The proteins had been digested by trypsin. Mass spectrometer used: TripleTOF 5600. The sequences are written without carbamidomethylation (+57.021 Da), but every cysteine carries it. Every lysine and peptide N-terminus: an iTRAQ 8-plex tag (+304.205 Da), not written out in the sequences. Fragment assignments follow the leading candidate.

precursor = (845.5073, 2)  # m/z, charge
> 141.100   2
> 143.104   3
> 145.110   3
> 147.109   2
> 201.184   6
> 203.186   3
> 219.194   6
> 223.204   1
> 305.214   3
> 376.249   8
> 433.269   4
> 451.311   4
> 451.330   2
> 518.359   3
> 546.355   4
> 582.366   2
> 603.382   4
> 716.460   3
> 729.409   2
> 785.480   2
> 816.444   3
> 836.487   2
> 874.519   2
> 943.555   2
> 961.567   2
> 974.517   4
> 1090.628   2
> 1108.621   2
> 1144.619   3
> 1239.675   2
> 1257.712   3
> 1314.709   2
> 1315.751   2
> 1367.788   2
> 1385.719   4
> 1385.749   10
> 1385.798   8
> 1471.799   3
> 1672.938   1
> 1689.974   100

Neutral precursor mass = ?
The value is 1689.000 Da, the product of (m/z − 1.00728) and 2.

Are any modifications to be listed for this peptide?
No modifications to list.

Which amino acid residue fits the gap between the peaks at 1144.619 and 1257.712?
A difference of 113.093 is observed; it matches leucine or isoleucine (L/I), residue mass 113.084.

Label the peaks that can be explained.
451.311: y(1) +K, 582.366: y(2) +M, 816.444: y(4) +SF, 974.517: y(6) +SA, 1144.619: y(8) +GL, 1257.712: y(9) +I, 376.249: b(1) +A, 433.269: b(2) +G, 546.355: b(3) +I, 603.382: b(4) +G, 716.460: b(5) +L, 874.519: b(7) +SA, 961.567: b(8) +S, 1108.621: b(9) +F, 1239.675: b(10) +M, 785.480: b(6)-18, 943.555: b(8)-18, 1090.628: b(9)-18, 518.359: a(3), 836.487: precursor-18^2, 1689.974: precursor, 305.214: intact tag

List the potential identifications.
AGIGLSASFMK [99%]

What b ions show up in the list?
b1, b2, b3, b4, b5, b7, b8, b9 and b10.

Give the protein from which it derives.
Glyceraldehyde-3-phosphate dehydrogenase (Ahy_B08g090770, A0A444Y0K0), residues 306 to 316; it is shared, with other genes numbering 1.

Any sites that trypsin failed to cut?
No, none.

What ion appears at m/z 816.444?
m/z 816.444 represents y(4), namely the last 4 residues (SFMK), charge 1+.